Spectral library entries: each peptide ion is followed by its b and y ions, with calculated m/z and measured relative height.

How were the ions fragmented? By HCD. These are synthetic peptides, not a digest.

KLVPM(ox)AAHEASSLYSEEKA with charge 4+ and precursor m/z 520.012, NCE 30
[218.1499,15] "y2"
[242.1863,6] "b2"
[282.1372,11] "y5++"
[341.2547,100] "b3"
[347.1925,20] "y3"
[363.6689,18] "y6++"
[432.7416,4] "b8++"
[476.2351,15] "y4"
[497.2629,21] "b9++"
[532.7815,26] "b10++"
[563.2672,92] "y5"
[576.2975,22] "b11++"
[619.8135,52] "b12++"
[620.6330,4] "b17+++"
[676.3556,31] "b13++"
[726.3304,42] "y6"
[757.8872,4] "b14++"

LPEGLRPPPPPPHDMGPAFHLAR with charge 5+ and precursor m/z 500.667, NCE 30
[175.1190,22] "y1"
[211.1441,25] "b2"
[246.1561,21] "y2"
[248.6532,32] "y4++"
[322.1874,3] "y5++"
[359.2401,51] "y3"
[406.2323,20] "y7++"
[430.7531,16] "b8++"
[434.7430,34] "y8++"
[479.2794,12] "b9++"
[482.5751,15] "y13+++"
[496.2990,47] "y4"
[500.2633,23] "y9++"
[500.9368,10] "b14+++"
[514.9260,16] "y14+++"
[527.8058,6] "b10++"
[547.2769,5] "y15+++"
[557.7767,26] "y10++"
[579.6278,4] "y16+++"
[626.3062,64] "y11++"
[643.3674,25] "y5"
[666.3933,14] "b6"
[674.8326,68] "y12++"
[714.4045,16] "y6"
[720.7143,7] "y20+++"
[723.3589,100] "y13++"
[763.7285,14] "y21+++"
[771.8854,37] "y14++"
[811.4573,26] "y7"
[820.4117,6] "y15++"
[868.4788,35] "y8"
[999.5193,25] "y9"
[1114.5463,29] "y10"

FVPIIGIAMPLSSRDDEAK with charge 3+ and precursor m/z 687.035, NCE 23
[147.1128,3] "y1"
[218.1499,4] "y2"
[247.1441,37] "b2"
[344.1969,4] "b3"
[347.1925,1] "y3"
[457.2809,3] "b4"
[559.2778,3] "y10++"
[570.3650,6] "b5"
[624.7981,4] "y11++"
[627.3865,1] "b6"
[660.3167,12] "y12++"
[716.8586,6] "y13++"
[745.3694,46] "y14++"
[801.9114,54] "y15++"
[858.4535,7] "y16++"
[906.9799,100] "y17++"
[1117.5483,2] "y10"

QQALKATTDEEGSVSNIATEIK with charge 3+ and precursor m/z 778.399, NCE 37
[147.1128,66] "y1"
[257.1244,22] "b2"
[260.1969,67] "y2"
[328.1616,26] "b3"
[389.2395,14] "y3"
[441.2456,19] "b4"
[490.2871,49] "y4"
[561.3243,76] "y5"
[674.4083,23] "y6"
[746.3623,17] "y14++"
[788.4512,28] "y7"
[875.4833,100] "y8"
[974.5517,15] "y9"
[1061.5837,20] "y10"
[1118.6052,28] "y11"

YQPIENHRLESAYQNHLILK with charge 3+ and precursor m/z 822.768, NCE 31
[147.1128,4] "y1"
[260.1969,7] "y2"
[292.1292,41] "b2"
[373.2809,5] "y3"
[486.3650,3] "y4"
[623.4239,3] "y5"
[719.8573,2] "b12++"
[737.4669,1] "y6"
[861.4759,3] "y14++"
[865.5254,1] "y7"
[918.4974,5] "y15++"
[922.4398,1] "b15++"
[983.0187,15] "y16++"
[1028.5887,2] "y8"
[1039.5607,7] "y17++"
[1088.0870,100] "y18++"

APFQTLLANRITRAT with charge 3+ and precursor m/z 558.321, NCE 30
[120.0655,3] "y1"
[169.0972,25] "b2"
[191.1026,1] "y2"
[316.1656,6] "b3"
[347.2037,1] "y3"
[359.2219,1] "y6++"
[416.2434,2] "y7++"
[444.2242,4] "b4"
[448.2514,2] "y4"
[451.7620,8] "y8++"
[508.3040,14] "y9++"
[545.2719,1] "b5"
[561.3355,2] "y5"
[564.8460,23] "y10++"
[615.3699,74] "y11++"
[679.3992,87] "y12++"
[752.9333,100] "y13++"
[771.4399,1] "b7"
[801.4597,11] "y14++"
[831.4796,1] "y7"

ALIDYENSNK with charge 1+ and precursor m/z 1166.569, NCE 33
[147.1128,4] "y1"
[185.1284,42] "b2"
[261.1557,26] "y2"
[298.2125,13] "b3"
[348.1878,40] "y3"
[413.2395,52] "b4"
[462.2307,100] "y4"
[576.3028,21] "b5"
[591.2733,52] "y5"
[705.3454,21] "b6"
[754.3366,77] "y6"
[819.3883,7] "b7"
[869.3635,49] "y7"
[906.4203,14] "b8"
[982.4476,23] "y8"
[1095.5317,4] "y9"

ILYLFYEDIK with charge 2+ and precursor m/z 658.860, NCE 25
[147.1128,5] "y1"
[227.1754,49] "b2"
[260.1969,4] "y2"
[390.2387,34] "b3"
[504.2664,4] "y4"
[667.3297,18] "y5"
[814.3981,47] "y6"
[927.4822,40] "y7"
[1090.5455,100] "y8"
[1203.6296,13] "y9"

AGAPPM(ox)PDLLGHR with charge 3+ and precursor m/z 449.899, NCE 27
[129.0659,15] "b2"
[156.5926,1] "y2++"
[175.1190,4] "y1"
[185.1033,1] "y3++"
[200.1030,9] "b3"
[241.6453,3] "y4++"
[297.1557,2] "b4"
[298.1874,2] "y5++"
[312.1779,2] "y2"
[369.1993,20] "y3"
[394.2085,3] "b5"
[404.2272,5] "y7++"
[477.7449,4] "y8++"
[482.2834,8] "y4"
[526.2713,25] "y9++"
[541.2439,2] "b6"
[574.7977,100] "y10++"
[595.3674,7] "y5"
[610.3162,2] "y11++"
[638.8270,1] "y12++"
[710.3944,1] "y6"
[753.3236,1] "b8"
[807.4471,21] "y7"
[866.4077,1] "b9"
[954.4825,1] "y8"
[1051.5353,4] "y9"

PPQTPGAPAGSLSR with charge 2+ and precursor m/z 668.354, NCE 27
[175.1190,6] "y1"
[195.1128,5] "b2"
[262.1510,2] "y2"
[323.1714,18] "b3"
[344.1928,3] "y7++"
[375.2350,1] "y3"
[424.2191,40] "b4"
[456.7485,16] "y10++"
[507.2724,6] "y11++"
[519.2885,2] "y5"
[521.2719,1] "b5"
[571.3016,6] "y12++"
[578.2933,1] "b6"
[590.3256,1] "y6"
[619.8280,76] "y13++"
[649.3304,8] "b7"
[687.3784,31] "y7"
[758.4155,3] "y8"
[815.4370,7] "y9"
[817.4203,1] "b9"
[912.4897,100] "y10"
[961.4738,1] "b11"
[1013.5374,26] "y11"
[1074.5579,2] "b12"
[1141.5961,9] "y12"
[1161.5898,2] "b13"
[1238.6488,6] "y13"